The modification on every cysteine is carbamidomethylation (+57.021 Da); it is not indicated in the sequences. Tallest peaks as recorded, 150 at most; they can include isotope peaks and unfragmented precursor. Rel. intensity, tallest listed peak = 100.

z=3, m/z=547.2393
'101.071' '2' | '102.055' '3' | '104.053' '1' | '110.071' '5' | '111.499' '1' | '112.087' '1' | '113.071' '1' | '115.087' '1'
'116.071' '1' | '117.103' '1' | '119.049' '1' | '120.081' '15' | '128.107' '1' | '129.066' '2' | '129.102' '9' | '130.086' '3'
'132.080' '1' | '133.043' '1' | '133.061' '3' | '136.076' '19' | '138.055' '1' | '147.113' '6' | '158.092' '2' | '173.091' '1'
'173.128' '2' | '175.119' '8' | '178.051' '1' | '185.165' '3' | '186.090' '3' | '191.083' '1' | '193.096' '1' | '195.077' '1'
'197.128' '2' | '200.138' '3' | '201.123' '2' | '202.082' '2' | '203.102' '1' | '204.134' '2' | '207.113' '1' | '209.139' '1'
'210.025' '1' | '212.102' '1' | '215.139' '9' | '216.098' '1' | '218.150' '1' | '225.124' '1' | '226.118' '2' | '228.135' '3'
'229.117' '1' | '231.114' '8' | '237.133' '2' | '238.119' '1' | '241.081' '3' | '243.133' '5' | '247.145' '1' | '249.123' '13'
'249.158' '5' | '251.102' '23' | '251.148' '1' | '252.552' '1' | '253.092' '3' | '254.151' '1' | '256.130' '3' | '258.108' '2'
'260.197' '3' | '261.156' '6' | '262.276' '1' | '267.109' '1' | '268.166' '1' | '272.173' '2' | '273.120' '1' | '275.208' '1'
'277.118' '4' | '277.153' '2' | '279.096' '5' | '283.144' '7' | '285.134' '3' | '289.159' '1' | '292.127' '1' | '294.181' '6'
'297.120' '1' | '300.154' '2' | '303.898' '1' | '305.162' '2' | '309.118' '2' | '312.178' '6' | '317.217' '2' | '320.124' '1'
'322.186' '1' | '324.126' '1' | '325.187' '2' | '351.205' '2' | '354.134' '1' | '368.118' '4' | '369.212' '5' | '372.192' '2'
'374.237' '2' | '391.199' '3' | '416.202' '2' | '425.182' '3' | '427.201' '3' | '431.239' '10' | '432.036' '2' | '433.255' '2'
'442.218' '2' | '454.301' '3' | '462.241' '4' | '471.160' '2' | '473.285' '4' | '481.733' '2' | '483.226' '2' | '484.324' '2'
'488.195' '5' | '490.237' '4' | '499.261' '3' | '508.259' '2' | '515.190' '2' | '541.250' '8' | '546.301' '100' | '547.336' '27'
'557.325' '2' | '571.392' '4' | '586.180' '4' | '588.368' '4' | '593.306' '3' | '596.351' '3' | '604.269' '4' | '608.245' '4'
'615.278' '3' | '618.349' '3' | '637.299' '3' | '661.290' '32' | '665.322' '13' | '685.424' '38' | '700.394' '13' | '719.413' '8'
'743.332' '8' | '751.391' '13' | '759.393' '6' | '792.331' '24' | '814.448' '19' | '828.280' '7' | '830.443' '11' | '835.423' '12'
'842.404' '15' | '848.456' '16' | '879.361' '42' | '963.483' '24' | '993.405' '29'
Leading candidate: EFLEGANSMDDHFK
ID confidence: 99%
Competing matches: none
Modifications: none
Calculated monoisotopic mass: 1638.6984 Da
Mass error: -1.4 ppm
Explained intensity: 27%
Backbone bonds with an ion: 8 of 13
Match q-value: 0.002
Fragment annotation: {"102.055": "a1", "104.053": "imm M", "110.071": "imm H", "120.081": "imm F", "129.102": "y1-H2O", "130.086": "y1-NH3", "147.113": "y1", "249.123": "a2", "258.108": "internal EGA", "273.120": "internal ANS", "277.118": "b2", "277.153": "y2-NH3", "294.181": "y2", "300.154": "internal LEG", "368.118": "internal DDH", "372.192": "b3-H2O", "431.239": "y3", "515.190": "internal DDHF", "661.290": "y5", "743.332": "b7-H2O", "792.331": "y6", "879.361": "y7", "993.405": "y8"}

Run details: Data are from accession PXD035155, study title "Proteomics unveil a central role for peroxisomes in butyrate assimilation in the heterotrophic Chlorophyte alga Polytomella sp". The sample comes from Polytomella sp. SAG 198.80. The sample: strain: SAG 198.80; material: cells; medium: HAP medium with acetate (1 gC/L); time: exponential growth phase. Protease for the digest: trypsin. Tandem mass spectra were obtained on Q Exactive HF.